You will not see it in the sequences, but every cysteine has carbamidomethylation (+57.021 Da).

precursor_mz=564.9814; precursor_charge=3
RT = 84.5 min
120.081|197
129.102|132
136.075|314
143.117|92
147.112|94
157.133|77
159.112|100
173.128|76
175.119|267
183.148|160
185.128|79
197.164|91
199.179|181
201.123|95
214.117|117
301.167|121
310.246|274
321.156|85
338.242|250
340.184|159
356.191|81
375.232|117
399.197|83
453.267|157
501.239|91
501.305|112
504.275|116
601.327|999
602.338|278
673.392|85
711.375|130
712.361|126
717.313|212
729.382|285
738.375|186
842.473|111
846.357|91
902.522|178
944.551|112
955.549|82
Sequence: VNGQPIELIQPESLR (prob. 99%)
Modifications: none; Formula: C74H125N21O24; Calculated monoisotopic mass: 1691.9206 Da; Matched intensity: 50%; Backbone bonds with an ion: 9 of 14; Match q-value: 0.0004
Peak identities: 173.128 (int(SL-CO)); 175.119 (y1); 201.123 (int(SL)); 214.117 (b2); 301.167 (y5++); 340.184 (int(PIE)); 356.191 (y6-H2O++); 375.232 (y3); 399.197 (b4); 453.267 (int(PIEL)); 504.275 (y4); 601.327 (y5); 711.375 (y6-H2O); 712.361 (y6-NH3); 729.382 (y6); 738.375 (b7); 842.473 (y7); 955.549 (y8)

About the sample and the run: Recorded for this sample: organism: bacterioplankton community (unclassified bacteria); material: seawater, 0.2-3 µm filter fraction (free-living bacteria); setting: coastal North Sea, 1 m depth, spring phytoplankton bloom; time: sampling day 7; time of day: 9 pm (late); fraction: gel slice 19. Proteins were subjected to digestion with trypsin. The instrument was Q Exactive, and the fragmentation method was HCD.